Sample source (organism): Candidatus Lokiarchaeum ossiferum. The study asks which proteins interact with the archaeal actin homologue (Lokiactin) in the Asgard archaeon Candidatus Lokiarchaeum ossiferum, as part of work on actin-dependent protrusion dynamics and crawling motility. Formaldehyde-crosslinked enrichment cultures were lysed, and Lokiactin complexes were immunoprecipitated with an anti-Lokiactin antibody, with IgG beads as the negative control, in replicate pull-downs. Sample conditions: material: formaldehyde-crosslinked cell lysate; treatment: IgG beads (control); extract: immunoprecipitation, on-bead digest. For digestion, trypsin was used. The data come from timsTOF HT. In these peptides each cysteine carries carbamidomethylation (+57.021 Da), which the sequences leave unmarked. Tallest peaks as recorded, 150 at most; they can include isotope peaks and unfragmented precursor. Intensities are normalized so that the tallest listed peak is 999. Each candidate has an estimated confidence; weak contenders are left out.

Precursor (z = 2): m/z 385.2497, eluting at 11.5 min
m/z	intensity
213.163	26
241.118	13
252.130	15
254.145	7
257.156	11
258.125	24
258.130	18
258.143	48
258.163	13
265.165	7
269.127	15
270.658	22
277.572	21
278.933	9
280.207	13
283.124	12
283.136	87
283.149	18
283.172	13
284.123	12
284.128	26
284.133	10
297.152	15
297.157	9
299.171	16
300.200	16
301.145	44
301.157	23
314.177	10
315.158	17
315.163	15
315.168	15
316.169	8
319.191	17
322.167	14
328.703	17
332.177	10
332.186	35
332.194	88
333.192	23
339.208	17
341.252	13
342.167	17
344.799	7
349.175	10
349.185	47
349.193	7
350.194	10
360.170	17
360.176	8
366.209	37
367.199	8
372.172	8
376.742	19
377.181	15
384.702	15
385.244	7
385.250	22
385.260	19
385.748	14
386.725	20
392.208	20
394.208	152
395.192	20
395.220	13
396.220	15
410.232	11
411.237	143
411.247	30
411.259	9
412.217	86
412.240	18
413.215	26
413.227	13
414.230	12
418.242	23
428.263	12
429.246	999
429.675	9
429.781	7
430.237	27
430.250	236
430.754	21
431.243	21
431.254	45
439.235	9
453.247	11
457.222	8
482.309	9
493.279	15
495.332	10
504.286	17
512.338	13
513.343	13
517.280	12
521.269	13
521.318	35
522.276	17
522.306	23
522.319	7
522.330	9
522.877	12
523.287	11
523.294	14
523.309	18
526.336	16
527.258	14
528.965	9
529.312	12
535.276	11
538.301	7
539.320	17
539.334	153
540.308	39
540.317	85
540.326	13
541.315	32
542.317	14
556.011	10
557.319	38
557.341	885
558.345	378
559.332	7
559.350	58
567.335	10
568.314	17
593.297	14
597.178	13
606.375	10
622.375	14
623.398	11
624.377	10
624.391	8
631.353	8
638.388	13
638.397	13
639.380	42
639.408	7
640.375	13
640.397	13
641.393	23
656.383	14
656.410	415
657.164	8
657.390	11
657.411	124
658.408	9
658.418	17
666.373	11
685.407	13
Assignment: LVKPGQK
Assignment confidence: 0.99
Next best: nothing close
Modifications: none; Chemical formula: C35H64N10O9; Calculated monoisotopic mass: 768.4858 Da; Mass error: -1.2 ppm; Share of listed intensity explained: 58%; Source protein: L-erythro-3,5-diaminohexanoate dehydrogenase N-terminal domain-containing protein (NEF87_002591, A0ABY6HUP6); Protein positions: 182-188; Protein's organism: Candidatus Lokiarchaeum; Measured neutral mass: 768.485 Da
What each peak is:
332.194  y3
429.246  y4
557.341  y5
656.410  y6
328.703  y6++
213.163  b2
341.252  b3
495.332  b5
623.398  b6
258.143  y2-NH3
315.168  y3-NH3
411.237  y4-H2O
412.217  y4-NH3
540.317  y5-NH3
270.658  y5-NH3++
639.380  y6-NH3
376.742  prec-NH3++
385.250  prec++
385.748  prec++ 13C
558.345  y5 13C
559.350  y5 13C2
657.411  y6 13C
658.418  y6 13C2